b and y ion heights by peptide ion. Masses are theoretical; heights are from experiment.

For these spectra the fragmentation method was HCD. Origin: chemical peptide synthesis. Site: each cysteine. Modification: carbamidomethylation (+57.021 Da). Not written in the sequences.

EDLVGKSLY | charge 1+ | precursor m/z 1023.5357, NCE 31
```text
182.081; 4 y1
245.077; 52 b2
295.165; 3 y2
358.161; 100 b3
382.197; 3 y3
457.229; 19 b4
510.292; 22 y4
514.251; 9 b5
567.314; 40 y5
642.346; 8 b6
666.382; 10 y6
729.378; 36 b7
779.466; 6 y7
842.462; 13 b8
```

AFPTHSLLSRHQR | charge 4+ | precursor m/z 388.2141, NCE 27
```text
175.119; 14 y1
219.113; 14 b2
342.188; 3 y5 2+
378.548; 55 y9 3+
398.730; 8 y6 2+
412.230; 27 y10 3+
440.236; 7 y3
444.581; 100 y11 3+
455.272; 10 y7 2+
493.604; 6 y12 3+
498.789; 61 y8 2+
567.318; 96 y9 2+
596.338; 1 y4
617.842; 73 y10 2+
666.368; 6 y11 2+
```

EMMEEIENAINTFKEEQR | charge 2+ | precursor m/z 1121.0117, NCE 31
```text
175.119; 26 y1
261.090; 80 b2
303.178; 37 y2
392.131; 18 b3
432.220; 29 y3
521.173; 29 b4
561.263; 42 y4
618.323; 4 y10 2+
650.216; 41 b5
675.344; 11 y11 2+
689.358; 33 y5
739.865; 12 y12 2+
763.300; 18 b6
796.407; 17 y13 2+
836.426; 29 y6
860.929; 20 y14 2+
892.343; 8 b7
925.450; 20 y15 2+
937.474; 36 y7
990.970; 23 y16 2+
1051.517; 100 y8
1056.490; 4 y17 2+
1077.423; 24 b9
1164.601; 62 y9
1235.638; 47 y10
1349.681; 70 y11
1478.723; 93 y12
1591.807; 37 y13
1720.850; 20 y14
```

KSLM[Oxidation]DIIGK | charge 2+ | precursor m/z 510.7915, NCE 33
```text
147.113; 36 y1
204.134; 100 y2
216.134; 7 b2
317.218; 26 y3
329.218; 3 b3
403.228; 2 y7 2+
430.302; 16 y4
476.254; 3 b4
545.329; 7 y5
591.281; 20 b5
692.365; 10 y6
704.365; 28 b6
805.449; 16 y7
817.449; 23 b7
874.470; 11 b8
892.481; 52 y8
```

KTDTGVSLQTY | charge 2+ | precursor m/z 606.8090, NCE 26
```text
182.081; 53 y1
230.150; 1 b2
283.129; 100 y2
345.177; 9 b3
401.719; 3 b8 2+
411.187; 11 y3
446.225; 4 b4
465.748; 7 b9 2+
503.246; 3 b5
516.272; 30 b10 2+
524.271; 1 y4
602.314; 45 b6
611.304; 5 y5
689.346; 19 b7
767.393; 2 y7
802.430; 39 b8
930.489; 99 b9
1031.537; 23 b10
```